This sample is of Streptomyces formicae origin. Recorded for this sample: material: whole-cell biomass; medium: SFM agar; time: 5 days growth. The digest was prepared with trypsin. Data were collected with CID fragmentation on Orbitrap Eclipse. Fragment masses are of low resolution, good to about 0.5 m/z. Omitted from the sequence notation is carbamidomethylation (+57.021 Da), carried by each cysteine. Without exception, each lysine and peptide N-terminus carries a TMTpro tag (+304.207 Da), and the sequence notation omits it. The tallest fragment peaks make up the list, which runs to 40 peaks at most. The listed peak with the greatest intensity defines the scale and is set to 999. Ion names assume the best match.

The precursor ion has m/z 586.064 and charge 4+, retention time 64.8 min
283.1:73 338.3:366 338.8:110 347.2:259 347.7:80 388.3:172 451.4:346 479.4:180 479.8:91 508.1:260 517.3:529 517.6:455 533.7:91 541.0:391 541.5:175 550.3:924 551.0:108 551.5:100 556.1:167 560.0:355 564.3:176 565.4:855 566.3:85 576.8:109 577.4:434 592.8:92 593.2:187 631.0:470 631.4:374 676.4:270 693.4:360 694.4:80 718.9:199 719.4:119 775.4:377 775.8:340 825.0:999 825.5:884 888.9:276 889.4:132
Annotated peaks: 283.1 y2(2+); 347.2 y3(2+); 451.4 y1; 479.8 b10(3+); 517.6 b11(3+); 550.3 b12(3+); 565.4 y2; 631.0 y14(3+) or b14(3+); 676.4 y3-17; 693.4 y3; 694.4 y3 13C; 718.9 b10(2+); 775.4 b11(2+); 825.0 b12(2+); 889.4 b13(2+)
Possible peptides:
#1 FNGGYHGHFDLVQNK, probability 90%
Modified residues: only the fixed ones
Elemental formula: C95[13C]14H159N25[15N]4O28
Explained intensity: 49%
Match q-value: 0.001
Protein match: glutamate-1-semialdehyde 2,1-aminomutase (KY5_4566, A0A291QDM9)
Organism: Streptomyces formicae
Precursor neutral mass: 2340.227 Da